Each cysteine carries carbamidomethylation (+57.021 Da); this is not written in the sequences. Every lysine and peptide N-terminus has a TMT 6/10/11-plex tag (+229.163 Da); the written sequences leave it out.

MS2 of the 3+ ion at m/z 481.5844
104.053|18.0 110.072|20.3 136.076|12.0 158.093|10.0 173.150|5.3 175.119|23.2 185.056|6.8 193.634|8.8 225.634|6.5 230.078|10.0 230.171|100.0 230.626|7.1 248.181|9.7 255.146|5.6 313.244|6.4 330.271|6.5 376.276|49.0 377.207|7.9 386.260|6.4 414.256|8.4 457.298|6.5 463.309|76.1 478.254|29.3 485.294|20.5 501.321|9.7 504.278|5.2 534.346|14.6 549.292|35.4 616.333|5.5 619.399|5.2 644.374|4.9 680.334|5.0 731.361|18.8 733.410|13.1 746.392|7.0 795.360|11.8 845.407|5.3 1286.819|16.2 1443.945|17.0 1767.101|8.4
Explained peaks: [(376.276, "y1"), (463.309, "y2"), (534.346, "y3"), (377.207, "b1"), (478.254, "b2"), (549.292, "b3"), (680.334, "b4"), (795.360, "b5"), (746.392, "y5-NH3"), (414.256, "b2-CH4SO"), (485.294, "b3-CH4SO"), (616.333, "b4-CH4SO"), (731.361, "b5-CH4SO"), (845.407, "b6-CH4SO"), (104.053, "Imm-M"), (230.171, "whole tag")]
Best candidate: M[Oxidation]TAMDNASK
Confidence: near certain
Also possible: n/a
Molecular formula: C53[13C]8H105N13[15N]2O20S2 | Calculated mass: 1441.7311 Da | Cleavages seen: 8 of 8 | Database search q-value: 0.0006 | Taxon: Homo sapiens | Order not shown by the fragments: none

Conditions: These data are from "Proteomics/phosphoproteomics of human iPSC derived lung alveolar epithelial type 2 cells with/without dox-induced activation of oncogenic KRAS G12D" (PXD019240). The sample originates from Homo sapiens. Experimental condition: strain: iPSC line with NKX2-1 GFP and SFTPC tdTomato reporters; material: iPSC-derived alveolar epithelial type 2 cells; genotype: doxycycline-inducible KRAS G12D in AAVS1; extract: whole proteome; tmt mix: doxycycline vs vehicle. Proteins were proteolysed with trypsin. What were the spectra measured on? Q Exactive HF-X. Fragment peaks have been charge-reduced to 1+ wherever their charge could be determined.